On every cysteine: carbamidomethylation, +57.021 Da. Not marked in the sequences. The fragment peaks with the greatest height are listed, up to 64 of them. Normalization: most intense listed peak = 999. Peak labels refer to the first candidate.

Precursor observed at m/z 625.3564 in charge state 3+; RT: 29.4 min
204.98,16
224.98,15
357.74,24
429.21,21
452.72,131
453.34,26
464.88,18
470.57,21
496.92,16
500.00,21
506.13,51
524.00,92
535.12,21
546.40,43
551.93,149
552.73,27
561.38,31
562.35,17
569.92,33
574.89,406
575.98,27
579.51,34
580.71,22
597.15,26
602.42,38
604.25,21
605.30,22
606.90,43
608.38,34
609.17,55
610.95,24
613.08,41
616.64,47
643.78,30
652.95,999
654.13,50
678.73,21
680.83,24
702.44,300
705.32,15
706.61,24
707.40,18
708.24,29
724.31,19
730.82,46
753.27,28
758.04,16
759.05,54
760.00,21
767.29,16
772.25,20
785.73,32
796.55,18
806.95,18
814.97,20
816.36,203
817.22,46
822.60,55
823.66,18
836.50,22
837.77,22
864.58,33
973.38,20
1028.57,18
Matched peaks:
y9++ 546.40
b10++ 551.93
y10++ 574.89
y12++ 652.95
y13++ 702.44
y14++ 759.05
y15++ 816.36
Top hit: ELDLVGVGYRAQLQGKK
Posterior probability: 99%
Modifications: none | Elemental formula: C83H140N24O25 | Monoisotopic mass: 1873.0421 Da | Error: +2.8 ppm | Matched intensity: 56% | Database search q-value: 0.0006 | Organism: Trichococcus patagoniensis | Residues whose order the peaks leave open: E1-L2, G6-V7, Y9-R10, A11-K17

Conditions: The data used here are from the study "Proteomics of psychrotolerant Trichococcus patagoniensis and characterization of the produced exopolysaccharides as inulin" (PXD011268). Sample species: Trichococcus patagoniensis. Sample details: strain: DSM 18806T; material: cells; treatment: growth at 0 °C; extract: French press lysate, in-gel tryptic digest; fraction: gel slice d. Proteins were digested with trypsin. The instrument was LTQ Orbitrap, and the fragmentation method was CID. Low-resolution MS/MS; allow 0.5 m/z on fragment masses.